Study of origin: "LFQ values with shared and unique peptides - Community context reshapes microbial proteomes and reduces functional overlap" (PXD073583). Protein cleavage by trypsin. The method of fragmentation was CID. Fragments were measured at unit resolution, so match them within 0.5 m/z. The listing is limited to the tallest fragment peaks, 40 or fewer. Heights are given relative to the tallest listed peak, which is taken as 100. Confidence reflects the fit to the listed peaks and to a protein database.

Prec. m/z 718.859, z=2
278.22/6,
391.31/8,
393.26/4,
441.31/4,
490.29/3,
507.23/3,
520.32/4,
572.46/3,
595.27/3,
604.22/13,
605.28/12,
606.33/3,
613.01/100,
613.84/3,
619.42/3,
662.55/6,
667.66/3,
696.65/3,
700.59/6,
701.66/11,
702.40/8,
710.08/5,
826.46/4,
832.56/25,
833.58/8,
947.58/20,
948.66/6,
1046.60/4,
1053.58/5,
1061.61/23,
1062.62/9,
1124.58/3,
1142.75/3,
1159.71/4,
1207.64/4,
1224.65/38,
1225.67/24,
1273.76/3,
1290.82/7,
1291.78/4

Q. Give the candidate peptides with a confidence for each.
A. LVYNDNPTELMK - almost certain, 99%

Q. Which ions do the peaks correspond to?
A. 278.22: y2 | 391.31: y3 | 520.32: y4 | 832.56: y7 | 947.58: y8 | 1061.61: y9 | 1224.65: y10 | 613.01: y10(2+) | 662.55: y11(2+) | 490.29: b4 | 1046.60: b9 | 1159.71: b10 | 1290.82: b11 | 700.59: y6-H2O | 1207.64: y10-NH3 | 702.40: b6-NH3 | 1142.75: b10-NH3 | 1273.76: b11-NH3 | 710.08: precursor-H2O(2+) | 833.58: y7 iso1 | 948.66: y8 iso1 | 1062.62: y9 iso1 | 1225.67: y10 iso1 | 1291.78: b11 iso1